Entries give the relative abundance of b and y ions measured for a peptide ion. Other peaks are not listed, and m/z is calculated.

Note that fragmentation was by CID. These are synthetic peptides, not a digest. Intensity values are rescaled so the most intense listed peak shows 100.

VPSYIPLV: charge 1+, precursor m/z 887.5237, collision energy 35
328.223	10	y3
441.307	4	y4
447.224	12	b4
560.308	100	b5
657.361	4	b6
770.445	19	b7
788.455	3	y7

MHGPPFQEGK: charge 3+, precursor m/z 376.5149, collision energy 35
147.113	3	y1
204.134	10	y2
212.094	2	b4++
231.121	10	y4++
260.620	39	b5++
269.107	4	b2
304.656	4	y5++
326.128	5	b3
333.177	27	y3
334.155	94	b6++
353.182	8	y6++
398.184	24	b7++
401.708	3	y7++
423.181	10	b4
430.219	6	y8++
461.235	100	y4
462.705	28	b8++
491.216	3	b9++
498.749	3	y9++
520.234	16	b5
608.304	21	y5
667.302	9	b6
705.357	3	y6

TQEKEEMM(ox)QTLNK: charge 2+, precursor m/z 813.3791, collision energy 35
230.114	4	b2
261.156	24	y2
359.156	36	b3
374.240	20	y3
475.287	24	y4
487.251	8	b4
570.257	16	y9++
576.239	4	b9++
603.346	32	y5
616.294	40	b5
626.763	12	b10++
634.305	16	y10++
683.305	8	b11++
698.826	40	y11++
740.326	8	b12++
745.336	48	b6
750.381	36	y6
762.855	12	y12++
876.377	28	b7
881.422	44	y7
1010.465	64	y8
1023.412	20	b8
1139.507	100	y9
1151.471	24	b9
1252.518	16	b10
1267.602	28	y10
1365.603	44	b11
1396.645	32	y11
1479.645	24	b12

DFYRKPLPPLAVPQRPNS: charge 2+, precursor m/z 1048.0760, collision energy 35
582.267	8	b4
588.330	2	y11++
698.358	12	y6
699.401	5	b12++
710.362	8	b5
757.446	2	y14++
797.426	3	y7
835.497	5	y15++
868.464	3	y8
890.007	18	b15++
917.028	8	y16++
920.499	12	b7
938.533	12	b16++
981.548	22	y9
990.562	100	y17++
995.555	32	b17++
1017.552	40	b8
1078.600	2	y10
1175.653	27	y11
1227.688	2	b10
1288.737	2	y12
1298.726	5	b11
1385.790	33	y13
1397.794	13	b12
1513.885	15	y14

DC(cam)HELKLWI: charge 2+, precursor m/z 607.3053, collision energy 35
276.065	4	b2
318.181	19	y2
328.129	2	b5++
392.176	1	b6++
413.124	9	b3
431.265	5	y3
448.718	4	b7++
469.777	71	y7++
542.166	100	b4
549.792	44	y8++
559.360	15	y4
655.250	34	b5
672.444	19	y5
783.345	26	b6
801.487	17	y6
896.429	41	b7
938.546	13	y7
1082.509	8	b8

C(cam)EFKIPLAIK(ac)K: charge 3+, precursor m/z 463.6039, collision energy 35
215.655	1	y3++
251.173	3	y4++
290.081	9	b2
317.218	8	y2
339.668	5	b5++
356.242	100	y6++
388.194	34	b6++
412.784	9	y7++
430.302	40	y3
437.149	7	b3
444.736	58	b7++
476.831	2	y8++
480.255	8	b8++
501.340	68	y4
536.797	2	b9++
550.366	42	y9++
565.244	13	b4
614.424	22	y5
614.887	7	y10++
621.849	2	b10++
678.328	29	b5
711.476	27	y6
775.381	3	b6
824.560	2	y7
888.465	1	b7

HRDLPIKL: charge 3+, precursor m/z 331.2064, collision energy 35
130.602	7	y2++
132.102	32	y1
147.587	13	b2++
205.101	88	b3++
235.670	27	y4++
260.197	11	y2
261.643	50	b4++
294.167	35	b2
310.169	100	b5++
366.711	53	b6++
373.281	6	y3
409.194	29	b3
427.777	7	y7++
430.759	44	b7++
470.334	35	y4
522.278	28	b4
583.418	14	y5
619.331	2	b5
732.415	22	b6

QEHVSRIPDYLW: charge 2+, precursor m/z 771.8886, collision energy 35
318.181	12	y2
481.245	12	y3
494.236	8	b4
531.770	8	b9++
613.302	23	b10++
643.338	35	y10++
669.844	100	b11++
693.324	50	y5
737.369	8	b6
806.408	15	y6
850.453	42	b7
962.509	4	y7
1049.542	31	y8
1062.533	8	b9
1148.610	8	y9
1225.596	12	b10
1285.669	4	y10
1338.680	4	b11

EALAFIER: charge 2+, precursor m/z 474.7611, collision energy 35
175.119	6	y1
201.087	4	b2
304.162	37	y2
314.171	6	b3
374.721	11	y6++
385.208	6	b4
417.246	70	y3
532.277	3	b5
564.314	100	y4
635.351	27	y5
645.361	1	b6
748.435	8	y6

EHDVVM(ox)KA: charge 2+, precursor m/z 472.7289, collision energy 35
218.150	1	y2
267.109	2	b2
364.158	2	b6++
365.185	3	y3
408.208	2	y7++
428.205	3	b7++
464.254	100	y4
563.322	3	y5
678.349	7	y6
727.308	2	b6

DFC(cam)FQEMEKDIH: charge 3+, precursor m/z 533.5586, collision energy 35
156.077	2	y1
263.103	11	b2
269.161	7	y2
386.687	2	y6++
423.133	9	b3
451.208	5	y7++
512.283	6	y4
515.237	24	y8++
570.202	2	b4
588.771	79	y9++
608.244	2	b9++
641.325	1	y5
665.758	8	b10++
668.787	100	y10++
698.260	2	b5
722.300	2	b11++
742.321	2	y11++
772.366	1	y6